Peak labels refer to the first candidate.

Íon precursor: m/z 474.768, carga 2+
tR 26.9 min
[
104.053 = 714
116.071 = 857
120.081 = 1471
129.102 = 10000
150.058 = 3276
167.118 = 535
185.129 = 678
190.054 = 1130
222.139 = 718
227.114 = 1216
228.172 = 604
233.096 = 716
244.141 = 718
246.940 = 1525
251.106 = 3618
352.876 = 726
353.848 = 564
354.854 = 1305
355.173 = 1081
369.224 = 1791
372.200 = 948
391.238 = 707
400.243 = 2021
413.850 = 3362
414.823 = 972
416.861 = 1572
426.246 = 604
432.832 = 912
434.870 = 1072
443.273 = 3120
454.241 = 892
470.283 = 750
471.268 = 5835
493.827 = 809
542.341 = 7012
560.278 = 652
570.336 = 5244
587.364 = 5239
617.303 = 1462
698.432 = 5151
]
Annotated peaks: 150.058 [y1]; 251.106 [y2]; 244.141 [b2]; 372.200 [b4]; 471.268 [b5]; 570.336 [b6]; 698.432 [b7]; 400.243 [b8^2]; 233.096 [y2-H2O]; 227.114 [b2-NH3]; 355.173 [b4-NH3]; 454.241 [b5-NH3]; 391.238 [b8-H2O^2]; 443.273 [a5]; 542.341 [a6]; 104.053 [M immonium]
Best candidate: SRAGVVKTM
Confidence: near certain
Mods: none
Molecular formula: C39H73N13O12S
Cleavages seen: 6 of 8
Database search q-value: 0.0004
Source protein: Protein c-Fos (FOS, P01100)
Position in protein: 107-115
Protein's organism: Homo sapiens
Order taken from the database: S1-R2, A3-G4

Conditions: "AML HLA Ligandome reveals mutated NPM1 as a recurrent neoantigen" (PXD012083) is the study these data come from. Sample source (organism): Homo sapiens. Recorded for this sample: material: peripheral blood mononuclear cells; clinical group: acute myeloid leukemia; extract: HLA-bound peptides (immunoprecipitation). Prep note: protease digestion skipped. Fragment ions were generated by HCD.